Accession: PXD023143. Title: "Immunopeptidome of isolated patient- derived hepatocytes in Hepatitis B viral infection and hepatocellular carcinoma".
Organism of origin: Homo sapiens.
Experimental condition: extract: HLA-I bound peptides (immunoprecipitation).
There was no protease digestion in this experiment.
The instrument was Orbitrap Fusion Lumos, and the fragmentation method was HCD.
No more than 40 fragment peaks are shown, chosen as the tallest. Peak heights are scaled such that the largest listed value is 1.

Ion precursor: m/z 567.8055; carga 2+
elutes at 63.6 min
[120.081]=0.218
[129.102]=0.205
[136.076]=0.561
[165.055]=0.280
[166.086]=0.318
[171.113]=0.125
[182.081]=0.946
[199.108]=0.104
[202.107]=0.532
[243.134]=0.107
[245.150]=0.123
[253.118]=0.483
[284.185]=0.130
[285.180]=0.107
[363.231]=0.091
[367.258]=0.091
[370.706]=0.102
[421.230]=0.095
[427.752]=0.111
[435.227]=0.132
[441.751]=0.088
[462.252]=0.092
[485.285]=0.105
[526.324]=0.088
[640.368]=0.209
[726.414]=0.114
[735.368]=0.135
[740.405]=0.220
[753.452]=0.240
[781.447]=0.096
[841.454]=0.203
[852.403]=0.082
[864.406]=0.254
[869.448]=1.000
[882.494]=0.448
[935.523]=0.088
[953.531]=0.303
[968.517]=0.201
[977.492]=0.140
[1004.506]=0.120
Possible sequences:
#1 TPLKEALEAY: 0.99
PTMs: none | Elemental formula: C52H83N11O17 | Calculated monoisotopic mass: 1133.5968 Da | Explained intensity: 40% | Bond coverage: 5 of 9 | Species: Homo sapiens | Neutral mass: 1133.596 Da | Residues whose order the peaks leave open: T1-P2, L3-A6
Matched peaks: 182.081 y1, 136.076 imm Y, 253.118 y2, 882.494 b8, 953.531 b9, 753.452 b7, 640.368 b6, 171.113 a2, 199.108 b2, 935.523 b9-H2O, 441.751 b8²⁺